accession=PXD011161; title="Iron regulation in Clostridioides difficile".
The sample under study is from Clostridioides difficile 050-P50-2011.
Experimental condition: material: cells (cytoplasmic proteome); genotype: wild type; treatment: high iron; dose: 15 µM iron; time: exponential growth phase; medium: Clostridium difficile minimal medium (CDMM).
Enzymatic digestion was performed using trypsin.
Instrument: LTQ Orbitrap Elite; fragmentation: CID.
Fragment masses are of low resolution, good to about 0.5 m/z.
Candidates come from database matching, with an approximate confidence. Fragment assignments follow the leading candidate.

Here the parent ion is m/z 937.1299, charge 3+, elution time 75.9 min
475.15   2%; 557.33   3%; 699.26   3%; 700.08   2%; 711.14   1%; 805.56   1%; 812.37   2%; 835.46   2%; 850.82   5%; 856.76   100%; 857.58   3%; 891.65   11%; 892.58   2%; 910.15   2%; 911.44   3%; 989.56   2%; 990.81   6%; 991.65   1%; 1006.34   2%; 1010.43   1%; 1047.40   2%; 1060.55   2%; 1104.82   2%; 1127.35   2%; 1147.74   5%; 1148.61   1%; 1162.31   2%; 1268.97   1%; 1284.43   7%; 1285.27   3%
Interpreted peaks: y24+++ (856.76) | y17++ (891.65) | y24++ (1284.43) | y19++ (990.81) | y11 (1147.74) | y5 (557.33) | y20++ (1047.40) | b21++ (1127.35) | b7-H2O (812.37) | y9 (989.56) | y22++ (1162.31) | y21++ (1104.82) | y11 13C (1148.61)
Suggested sequence: EIPM[+15.9949]DDLVVGDIVHLSAGDM[+15.9949]IPADVR
Probability: 50%
Alternative assignments: ELPM[+15.9949]DDLVVGDIVHLSAGDM[+15.9949]IPADVR (50%)
Observed mass: 2808.368 Da